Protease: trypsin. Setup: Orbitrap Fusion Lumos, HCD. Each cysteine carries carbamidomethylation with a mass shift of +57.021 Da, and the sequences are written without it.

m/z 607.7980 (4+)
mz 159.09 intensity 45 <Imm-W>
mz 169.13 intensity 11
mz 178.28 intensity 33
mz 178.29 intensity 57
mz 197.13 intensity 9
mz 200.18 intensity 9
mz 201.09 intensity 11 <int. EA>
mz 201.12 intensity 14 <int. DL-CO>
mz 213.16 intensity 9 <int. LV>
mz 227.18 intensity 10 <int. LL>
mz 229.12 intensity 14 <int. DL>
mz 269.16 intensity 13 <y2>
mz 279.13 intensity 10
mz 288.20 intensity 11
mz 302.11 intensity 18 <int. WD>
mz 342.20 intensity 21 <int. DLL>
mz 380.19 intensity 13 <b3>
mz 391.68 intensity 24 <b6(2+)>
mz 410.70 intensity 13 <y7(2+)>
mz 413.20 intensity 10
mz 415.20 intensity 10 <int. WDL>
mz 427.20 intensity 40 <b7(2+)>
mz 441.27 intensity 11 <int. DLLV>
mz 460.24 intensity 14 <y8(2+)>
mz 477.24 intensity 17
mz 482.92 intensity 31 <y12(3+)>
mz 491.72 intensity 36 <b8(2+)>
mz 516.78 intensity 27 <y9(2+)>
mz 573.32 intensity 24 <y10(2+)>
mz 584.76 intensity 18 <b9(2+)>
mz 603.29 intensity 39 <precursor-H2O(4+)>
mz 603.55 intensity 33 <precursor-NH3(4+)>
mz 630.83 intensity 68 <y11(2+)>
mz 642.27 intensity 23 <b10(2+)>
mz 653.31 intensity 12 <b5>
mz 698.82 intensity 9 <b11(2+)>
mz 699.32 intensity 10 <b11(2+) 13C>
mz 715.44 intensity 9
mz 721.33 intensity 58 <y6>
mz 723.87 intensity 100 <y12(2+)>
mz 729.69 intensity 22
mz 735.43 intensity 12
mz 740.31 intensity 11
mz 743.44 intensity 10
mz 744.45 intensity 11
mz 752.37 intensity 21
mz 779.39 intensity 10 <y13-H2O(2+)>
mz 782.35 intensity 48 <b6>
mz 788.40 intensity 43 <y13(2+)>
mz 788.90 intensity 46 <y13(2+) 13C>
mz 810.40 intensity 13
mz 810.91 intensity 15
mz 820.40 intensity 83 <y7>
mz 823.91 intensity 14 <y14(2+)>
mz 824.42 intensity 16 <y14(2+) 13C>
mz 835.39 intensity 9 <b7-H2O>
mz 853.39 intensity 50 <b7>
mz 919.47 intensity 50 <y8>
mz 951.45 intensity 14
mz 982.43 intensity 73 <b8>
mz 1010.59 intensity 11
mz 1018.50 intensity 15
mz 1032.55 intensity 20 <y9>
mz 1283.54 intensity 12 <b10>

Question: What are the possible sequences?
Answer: {"LEHLCEAEWDLLVVDEAHHL": "99%"}

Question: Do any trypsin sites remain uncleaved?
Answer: No missed sites.

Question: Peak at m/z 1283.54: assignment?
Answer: m/z 1283.54 corresponds to b10, i.e. the first 10 residues (LEHLCEAEWD), charge 1+.

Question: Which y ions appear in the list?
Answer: y2, y6, y7, y8, y9, y10, y11, y12, y13 and y14.

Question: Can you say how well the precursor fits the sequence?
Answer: The deviation from the calculated m/z of 607.7955 is +4.1 ppm.